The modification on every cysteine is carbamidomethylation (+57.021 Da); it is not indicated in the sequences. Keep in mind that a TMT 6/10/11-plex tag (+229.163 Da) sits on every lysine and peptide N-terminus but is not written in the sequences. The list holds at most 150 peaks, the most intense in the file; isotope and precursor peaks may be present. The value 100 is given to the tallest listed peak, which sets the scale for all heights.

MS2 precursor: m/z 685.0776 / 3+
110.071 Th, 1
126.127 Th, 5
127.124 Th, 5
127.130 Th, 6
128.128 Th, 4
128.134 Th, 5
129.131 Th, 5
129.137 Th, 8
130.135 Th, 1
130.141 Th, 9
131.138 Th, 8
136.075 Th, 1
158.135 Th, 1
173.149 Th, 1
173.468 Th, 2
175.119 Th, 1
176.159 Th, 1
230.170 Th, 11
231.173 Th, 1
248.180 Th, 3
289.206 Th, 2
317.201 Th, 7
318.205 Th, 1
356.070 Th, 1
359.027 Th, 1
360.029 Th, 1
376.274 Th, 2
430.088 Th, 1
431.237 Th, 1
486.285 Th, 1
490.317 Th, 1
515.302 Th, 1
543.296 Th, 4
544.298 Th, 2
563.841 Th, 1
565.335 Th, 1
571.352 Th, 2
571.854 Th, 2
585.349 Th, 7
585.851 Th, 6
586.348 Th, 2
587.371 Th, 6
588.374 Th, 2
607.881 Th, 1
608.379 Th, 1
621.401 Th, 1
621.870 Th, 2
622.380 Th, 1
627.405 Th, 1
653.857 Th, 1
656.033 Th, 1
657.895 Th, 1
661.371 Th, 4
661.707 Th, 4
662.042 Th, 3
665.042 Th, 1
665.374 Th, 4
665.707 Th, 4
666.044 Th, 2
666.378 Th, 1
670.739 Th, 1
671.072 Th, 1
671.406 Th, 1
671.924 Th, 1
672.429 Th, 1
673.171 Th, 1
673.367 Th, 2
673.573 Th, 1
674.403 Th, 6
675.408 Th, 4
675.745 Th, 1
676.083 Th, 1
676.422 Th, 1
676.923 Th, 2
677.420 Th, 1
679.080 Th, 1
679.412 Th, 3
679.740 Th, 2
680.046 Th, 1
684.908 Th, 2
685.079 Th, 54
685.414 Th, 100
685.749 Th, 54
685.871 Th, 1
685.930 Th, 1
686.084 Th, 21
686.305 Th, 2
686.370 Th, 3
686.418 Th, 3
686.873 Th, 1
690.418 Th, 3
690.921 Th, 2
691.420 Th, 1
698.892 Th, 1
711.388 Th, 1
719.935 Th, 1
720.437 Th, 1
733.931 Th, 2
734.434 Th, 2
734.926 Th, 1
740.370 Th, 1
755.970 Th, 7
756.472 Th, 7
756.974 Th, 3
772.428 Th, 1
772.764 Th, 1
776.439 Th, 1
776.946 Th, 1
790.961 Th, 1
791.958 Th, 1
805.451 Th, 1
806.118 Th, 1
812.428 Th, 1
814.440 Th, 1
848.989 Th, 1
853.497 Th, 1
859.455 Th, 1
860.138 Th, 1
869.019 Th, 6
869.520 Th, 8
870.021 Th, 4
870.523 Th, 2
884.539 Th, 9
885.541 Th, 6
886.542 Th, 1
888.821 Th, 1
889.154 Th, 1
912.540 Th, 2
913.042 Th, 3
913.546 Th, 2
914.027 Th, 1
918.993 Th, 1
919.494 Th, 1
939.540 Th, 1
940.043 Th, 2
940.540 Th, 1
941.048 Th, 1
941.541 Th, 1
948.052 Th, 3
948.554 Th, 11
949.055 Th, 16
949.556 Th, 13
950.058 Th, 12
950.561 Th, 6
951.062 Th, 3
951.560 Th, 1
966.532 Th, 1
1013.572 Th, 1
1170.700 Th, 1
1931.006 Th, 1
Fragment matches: reporter at 126.13; reporter at 127.12; reporter at 127.13; reporter at 128.13; reporter at 128.13; reporter at 129.13; reporter at 129.14; reporter at 130.14; reporter at 130.14; reporter at 131.14; tag ion at 230.17; tag ion 13C at 231.17; a1 at 289.21; b1 at 317.20; b1 13C at 318.21; y1 at 376.27; y2 at 490.32; a3 at 515.30; b3 at 543.30; b3 13C at 544.30; b7^2 at 585.35; b7^2 13C at 585.85; b7^2 13C2 at 586.35; y3 at 587.37; y3 13C at 588.37; y7^2 at 621.40; internal PATK at 627.41; y8^2 at 671.92; y8^2 13C at 672.43; y4 at 674.40; y4 13C at 675.41; precursor-H2O^3 at 679.08; precursor-H2O^3 13C at 679.41; precursor-H2O^3 13C2 at 679.74; precursor^3 at 685.08; precursor^3 13C at 685.41; precursor^3 13C2 at 685.75; precursor^3 13C3 at 686.08; b9^2 at 690.42; b9^2 13C at 690.92; b9^2 13C2 at 691.42; b5 at 711.39; b10^2 at 733.93; b10^2 13C at 734.43; y10^2 at 755.97; y10^2 13C at 756.47; y10^2 13C2 at 756.97; b6 at 812.43; internal PEPATK at 853.50; y12^2 at 869.02; y12^2 13C at 869.52; y12^2 13C2 at 870.02; y12^2 13C3 at 870.52; y6 at 884.54; y6 13C at 885.54; y6 13C2 at 886.54
ID: SPEPATKPISPNK
Posterior probability: 0.99
Chemical formula: C84[13C]12H160N19[15N]3O26; Monoisotopic mass: 2052.2188 Da; Precursor error: -3.8 ppm; Bond coverage: 9 of 12; Organism: Chaetomium thermophilum; Residues the ladder does not order: P2-E3, P4-A5, P8-I9

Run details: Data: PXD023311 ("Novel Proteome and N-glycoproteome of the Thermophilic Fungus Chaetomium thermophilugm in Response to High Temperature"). The sample was prepared from Thermochaetoides thermophila. Conditions of this sample: strain: CGMCC 3.17990; material: mycelium; medium: CCM medium; time: 3 days growth; temperature: 30, 50 and 55 °C mixed in one TMT set; fraction: 12. Digest: trypsin. Acquisition details: instrument Q Exactive Plus, fragmentation HCD.